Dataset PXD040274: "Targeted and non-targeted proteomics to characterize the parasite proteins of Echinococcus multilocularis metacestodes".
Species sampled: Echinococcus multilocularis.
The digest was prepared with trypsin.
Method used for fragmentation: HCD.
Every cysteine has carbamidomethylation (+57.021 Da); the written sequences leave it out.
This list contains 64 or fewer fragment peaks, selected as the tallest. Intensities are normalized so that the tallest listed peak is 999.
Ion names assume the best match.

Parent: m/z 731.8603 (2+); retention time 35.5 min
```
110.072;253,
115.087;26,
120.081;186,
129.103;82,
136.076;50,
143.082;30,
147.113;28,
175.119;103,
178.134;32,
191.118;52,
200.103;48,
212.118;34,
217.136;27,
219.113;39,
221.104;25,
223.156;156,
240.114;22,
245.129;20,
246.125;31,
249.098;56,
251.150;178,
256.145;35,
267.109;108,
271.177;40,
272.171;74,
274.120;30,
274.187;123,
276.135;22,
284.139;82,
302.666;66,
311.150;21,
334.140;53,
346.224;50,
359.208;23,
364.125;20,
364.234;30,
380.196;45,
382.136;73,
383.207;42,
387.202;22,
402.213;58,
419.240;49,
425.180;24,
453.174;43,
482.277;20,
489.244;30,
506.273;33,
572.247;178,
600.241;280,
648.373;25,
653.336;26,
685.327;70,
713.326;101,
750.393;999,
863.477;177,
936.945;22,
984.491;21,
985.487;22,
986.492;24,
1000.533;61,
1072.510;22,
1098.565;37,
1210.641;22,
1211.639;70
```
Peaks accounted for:
110.072 → Imm-H
120.081 → Imm-F
175.119 → y1
191.118 → a2
217.136 → internal PF-28
219.113 → b2
223.156 → internal HI-28
245.129 → internal PF
249.098 → internal EH-18
251.150 → internal HI
267.109 → internal EH
334.140 → b3
364.125 → internal DEH-18
380.196 → internal EHI
382.136 → internal DEH
402.213 → y3-17
419.240 → y3
453.174 → internal ADEH
489.244 → y4-17
506.273 → y4
572.247 → a5
600.241 → b5
653.336 → y5
685.327 → a6
713.326 → b6
750.393 → y6
863.477 → y7
1000.533 → y8
Potential peptides:
#1 FADEHIPFSPFR - 0.99
Explained intensity: 72%; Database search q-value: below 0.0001; Neutral mass: 1461.706 Da; Order not shown by the fragments: F1-A2, P10-F11